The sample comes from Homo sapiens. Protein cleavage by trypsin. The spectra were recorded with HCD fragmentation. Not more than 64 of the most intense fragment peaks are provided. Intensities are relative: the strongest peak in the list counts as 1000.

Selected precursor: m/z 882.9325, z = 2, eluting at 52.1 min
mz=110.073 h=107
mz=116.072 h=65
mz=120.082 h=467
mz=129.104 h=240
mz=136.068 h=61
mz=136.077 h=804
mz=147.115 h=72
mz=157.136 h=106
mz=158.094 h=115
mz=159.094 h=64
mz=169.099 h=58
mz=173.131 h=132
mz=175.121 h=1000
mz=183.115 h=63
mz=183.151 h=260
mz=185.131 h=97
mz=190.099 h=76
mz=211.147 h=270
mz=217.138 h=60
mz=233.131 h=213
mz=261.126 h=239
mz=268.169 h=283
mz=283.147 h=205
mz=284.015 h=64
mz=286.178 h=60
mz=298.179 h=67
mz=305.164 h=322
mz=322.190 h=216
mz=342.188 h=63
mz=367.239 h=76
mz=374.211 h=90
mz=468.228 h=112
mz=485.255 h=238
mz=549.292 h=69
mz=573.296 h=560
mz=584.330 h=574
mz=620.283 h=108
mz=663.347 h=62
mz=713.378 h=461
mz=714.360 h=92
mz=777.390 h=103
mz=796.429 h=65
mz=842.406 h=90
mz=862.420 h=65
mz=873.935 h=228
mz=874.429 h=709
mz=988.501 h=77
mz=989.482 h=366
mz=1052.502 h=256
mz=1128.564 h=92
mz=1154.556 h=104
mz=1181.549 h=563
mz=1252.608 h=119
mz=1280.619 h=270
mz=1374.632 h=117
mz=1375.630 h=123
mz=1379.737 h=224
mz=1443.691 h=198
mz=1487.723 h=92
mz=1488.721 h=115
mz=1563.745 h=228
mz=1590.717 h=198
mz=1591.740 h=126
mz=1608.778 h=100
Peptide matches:
1) YPLMDRFEEVYFR (99%)
Modifications: none
Chemical formula: C83H117N19O22S
Calculated monoisotopic mass: 1763.8341 Da
Cleavages seen: 10 of 12
Protein match: Interleukin-17 receptor A (IL17RA, Q96F46)
Location: 523-535
Species: Homo sapiens
Identified fragments:
| m/z | ion |
|---|---|
| 120.082 | Imm-F |
| 136.077 | Imm-Y |
| 158.094 | y1-17 |
| 175.121 | y1 |
| 183.151 | int PL-28 |
| 211.147 | int PL |
| 233.131 | a2 |
| 261.126 | b2 |
| 305.164 | y2-17 |
| 322.190 | y2 |
| 342.188 | int PLM |
| 374.211 | b3 |
| 468.228 | y3-17 |
| 485.255 | y3 |
| 573.296 | y8^2 |
| 584.330 | y4 |
| 620.283 | b5 |
| 713.378 | y5 |
| 842.406 | y6 |
| 873.935 | precursor-18^2 |
| 874.429 | precursor-17^2 |
| 989.482 | y7 |
| 1052.502 | b8 |
| 1128.564 | y8-17 |
| 1181.549 | b9 |
| 1280.619 | b10 |
| 1374.632 | y10-17 |
| 1375.630 | y10-17 M+1 |
| 1443.691 | b11 |
| 1487.723 | y11-17 |
| 1488.721 | y11-17 M+1 |